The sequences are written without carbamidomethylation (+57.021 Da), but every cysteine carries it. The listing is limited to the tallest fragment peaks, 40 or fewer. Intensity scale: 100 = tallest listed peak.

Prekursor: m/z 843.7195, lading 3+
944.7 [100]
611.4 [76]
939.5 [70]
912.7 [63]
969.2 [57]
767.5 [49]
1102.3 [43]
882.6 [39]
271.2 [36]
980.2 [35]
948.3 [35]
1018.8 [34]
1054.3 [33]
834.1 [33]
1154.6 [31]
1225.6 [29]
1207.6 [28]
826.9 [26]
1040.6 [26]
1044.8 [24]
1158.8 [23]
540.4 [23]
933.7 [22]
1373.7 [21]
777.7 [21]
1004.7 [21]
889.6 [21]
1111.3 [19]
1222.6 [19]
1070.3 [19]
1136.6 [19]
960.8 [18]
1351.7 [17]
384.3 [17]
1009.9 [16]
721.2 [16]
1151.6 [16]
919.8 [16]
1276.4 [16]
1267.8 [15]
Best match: VNLDEAPEM(ox)YEAFDAREEGVTK [90%]
Molecular formula: C108H165N27O41S
Intensity explained: 26%
Bond coverage: 10 of 21
Residues whose order the peaks leave open: V1-N2, P7-Y10, A15-K22
Explained peaks: y(8) = 889.6 | y(9) = 1004.7 | y(10) = 1151.6 | y(11) = 1222.6 | y(12) = 1351.7 | y(16) 2+ = 944.7 | y(17) 2+ = 980.2 | y(18) 2+ = 1044.8 | y(19) 2+ = 1102.3 | y(20) 2+ = 1158.8

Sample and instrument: Conditions of this sample: run type: fraction series; organism: Candidatus Nanohaloarchaeum antarcticus with Halorubrum lacusprofundi (enrichment co-culture); material: cells (whole cell protein extract); extract: SDS-PAGE gel slice, in-gel trypsin digest; fraction: gel slice 52-95 kDa. Digestion: trypsin. The spectra were recorded on Orbitrap Fusion Lumos. Fragment tolerance: 0.5 m/z.